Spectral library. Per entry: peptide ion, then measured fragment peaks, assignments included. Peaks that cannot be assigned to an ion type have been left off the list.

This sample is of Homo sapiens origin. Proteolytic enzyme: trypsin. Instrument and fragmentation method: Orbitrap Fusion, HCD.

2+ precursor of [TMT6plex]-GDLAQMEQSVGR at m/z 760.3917
104.053|0.094 imm(M)
158.092|0.117 y1-NH3
175.119|0.343 y1
215.114|0.180 y2-NH3
230.170|0.636 intact tag
232.141|0.121 y2
287.192|0.118 b1
402.218|1.000 b2
418.240|0.142 y4
515.302|0.372 b3
546.299|0.505 y5
586.339|0.485 b4
675.340|0.155 y6
686.404|0.110 a5
714.399|0.817 b5
751.385|0.372 p-H2O++
751.879|0.438 p-NH3++
806.383|0.248 y7
845.439|0.468 b6
934.442|0.250 y8
946.493|0.096 a7
974.482|0.666 b7
1005.478|0.477 y9
1102.542|0.257 b8
1118.562|0.972 y10
1171.565|0.197 b9-H2O
1189.572|0.218 b9
1233.592|0.138 y11
Confidence: 99%

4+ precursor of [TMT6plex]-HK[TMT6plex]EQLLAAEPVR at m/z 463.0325
102.055|0.053 imm(E)
175.119|0.241 y1
186.124|0.059 y3++
230.170|0.083 intact tag
285.181|0.048 b3+++
327.867|0.359 b4+++
354.213|0.152 y3-NH3
362.747|0.107 b2++
365.562|0.061 b5+++
367.230|0.058 b1
371.240|0.441 y3
427.268|0.352 b3++
491.298|1.000 b4++
500.282|0.109 y4
547.840|0.647 b5++
571.320|0.331 y5
604.382|0.256 b6++
639.901|0.159 b7++
642.357|0.581 y6
755.441|0.142 y7
Confidence: 99%